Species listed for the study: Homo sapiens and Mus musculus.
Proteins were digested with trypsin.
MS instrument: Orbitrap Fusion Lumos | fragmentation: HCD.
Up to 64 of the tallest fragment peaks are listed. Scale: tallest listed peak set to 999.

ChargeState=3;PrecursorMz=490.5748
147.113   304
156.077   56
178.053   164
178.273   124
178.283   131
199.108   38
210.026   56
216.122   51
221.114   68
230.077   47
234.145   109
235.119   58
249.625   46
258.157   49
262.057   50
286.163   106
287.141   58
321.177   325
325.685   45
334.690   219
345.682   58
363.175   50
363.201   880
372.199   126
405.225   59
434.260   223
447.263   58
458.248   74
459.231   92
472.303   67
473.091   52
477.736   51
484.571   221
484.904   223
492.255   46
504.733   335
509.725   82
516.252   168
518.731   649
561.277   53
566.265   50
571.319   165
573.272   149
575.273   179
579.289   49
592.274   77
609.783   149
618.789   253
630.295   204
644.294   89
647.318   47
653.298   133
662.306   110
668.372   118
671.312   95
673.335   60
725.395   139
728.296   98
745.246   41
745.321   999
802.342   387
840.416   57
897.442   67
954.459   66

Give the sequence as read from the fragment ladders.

Neutral precursor mass: 1468.703 Da, from m/z 490.5748 at charge 3+.

Stepping through the y ions from the C-terminus, beginning from water plus a proton (19.018):
y1 147.113: +128.095 = K
y2 234.145: +87.032 = S
y3 321.177: +87.032 = S
y4 434.260: +113.083 = L/I
y5 571.319: +137.059 = H
y6 668.372: +97.053 = P
y7 725.395: +57.023 = G
y8 840.416: +115.021 = D
y9 897.442: +57.026 = G
y10 954.459: +57.017 = G
Spacing between the final y ion and MH+: 515.25 = residues not identified by this step

For the b series, read from the N-terminus and start from a proton (1.007):
b2 258.157: +257.150 = possibly E + K, or R + T (order not shown)
b3 372.199: +114.042 = N
b4 459.231: +87.032 = S
b5 516.252: +57.021 = G
b6 573.272: +57.020 = G
b7 630.295: +57.023 = G
b8 745.321: +115.026 = D
b9 802.342: +57.021 = G

So far the sequence reads {257.150}NSGGGDGPHLSSK, with masses in place of the unread parts. Any L could be I.

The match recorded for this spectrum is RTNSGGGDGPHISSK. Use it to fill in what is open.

- RT: calculated 257.149, observed 257.150
The peptide's calculated mass is 1468.702 Da.

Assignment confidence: 99%
Peak annotations:
* 147.113 = y1
* 221.114 = b4-H2O^2+
* 230.077 = GGD internal
* 234.145 = y2
* 235.119 = PH internal
* 249.625 = b5-H2O^2+
* 258.157 = b2
* 286.163 = y5^2+
* 287.141 = b6^2+
* 321.177 = y3
* 325.685 = y6-H2O^2+
* 334.690 = y6^2+
* 363.201 = y7^2+
* 372.199 = b3
* 405.225 = GPHI internal
* 434.260 = y4
* 459.231 = b4
* 477.736 = y10^2+
* 484.571 = parent-H2O^3+
* 484.904 = parent-H2O^3+ iso1
* 509.725 = b11-H2O^2+
* 516.252 = b5
* 518.731 = b11^2+
* 566.265 = b12-H2O^2+
* 571.319 = y5
* 573.272 = b6
* 575.273 = b12^2+
* 609.783 = b13-H2O^2+
* 618.789 = b13^2+
* 630.295 = b7
* 653.298 = b14-H2O^2+
* 662.306 = b14^2+
* 668.372 = y6
* 725.395 = y7
* 728.296 = b8-NH3
* 745.321 = b8
* 802.342 = b9
* 840.416 = y8
* 897.442 = y9
* 954.459 = y10